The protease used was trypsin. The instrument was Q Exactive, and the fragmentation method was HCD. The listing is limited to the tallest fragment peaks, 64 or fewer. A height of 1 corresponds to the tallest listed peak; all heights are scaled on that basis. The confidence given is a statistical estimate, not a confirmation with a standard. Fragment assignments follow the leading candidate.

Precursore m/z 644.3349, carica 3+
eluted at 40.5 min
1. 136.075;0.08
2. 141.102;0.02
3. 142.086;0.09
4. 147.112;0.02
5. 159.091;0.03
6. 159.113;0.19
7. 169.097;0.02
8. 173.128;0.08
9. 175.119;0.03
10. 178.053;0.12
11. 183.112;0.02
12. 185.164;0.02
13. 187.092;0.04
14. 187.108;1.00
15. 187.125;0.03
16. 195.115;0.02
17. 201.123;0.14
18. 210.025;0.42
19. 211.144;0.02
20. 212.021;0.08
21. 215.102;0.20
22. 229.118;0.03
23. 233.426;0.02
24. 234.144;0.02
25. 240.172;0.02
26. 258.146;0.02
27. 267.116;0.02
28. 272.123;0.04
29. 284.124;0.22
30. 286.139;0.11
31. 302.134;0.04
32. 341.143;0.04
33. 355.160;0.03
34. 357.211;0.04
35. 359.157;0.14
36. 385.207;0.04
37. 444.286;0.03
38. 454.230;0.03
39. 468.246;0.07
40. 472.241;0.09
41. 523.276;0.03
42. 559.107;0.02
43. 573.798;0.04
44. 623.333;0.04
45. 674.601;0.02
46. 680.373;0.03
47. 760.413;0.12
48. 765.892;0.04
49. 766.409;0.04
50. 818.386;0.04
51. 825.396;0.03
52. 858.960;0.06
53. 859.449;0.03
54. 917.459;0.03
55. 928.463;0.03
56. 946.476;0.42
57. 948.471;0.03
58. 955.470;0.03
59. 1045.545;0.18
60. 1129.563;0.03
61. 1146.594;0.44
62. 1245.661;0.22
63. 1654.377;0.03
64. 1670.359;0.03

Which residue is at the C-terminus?
Lysine (K)

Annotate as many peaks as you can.
147.112 = y_1 | 234.144 = y_2 | 444.286 = y_4 | 760.413 = y_6 | 946.476 = y_8 | 1045.545 = y_9 | 523.276 = y_9^2+ | 1146.594 = y_10 | 573.798 = y_10^2+ | 1245.661 = y_11 | 623.333 = y_11^2+ | 215.102 = b_2 | 302.134 = b_3 | 928.463 = y_8-18 | 1129.563 = y_10-17 | 284.124 = b_3-18 | 187.108 = a_2 | 173.128 = int(VT-28) | 183.112 = int(VT-18) | 201.123 = int(VT) | 211.144 = int(PL) | 229.118 = int(DI) | 258.146 = int(TVG) | 272.123 = int(VGD) | 286.139 = int(GDI) | 357.211 = int(VTVG) | 359.157 = int(SVGD) | 385.207 = int(VGDI)

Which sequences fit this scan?
DVSVGDIVTVGEC[Carbamidomethyl]RPLSK
Estimated probability: 0.99

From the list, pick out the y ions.
y1, y2, y4, y6, y8, y9, y10 and y11.

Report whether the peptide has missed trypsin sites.
Missed cleavages: none.

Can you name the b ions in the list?
b2 and b3.

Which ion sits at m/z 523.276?
The signal at m/z 523.276 corresponds to y_9^2+, namely the last 9 residues (VGECRPLSK), charge 2+.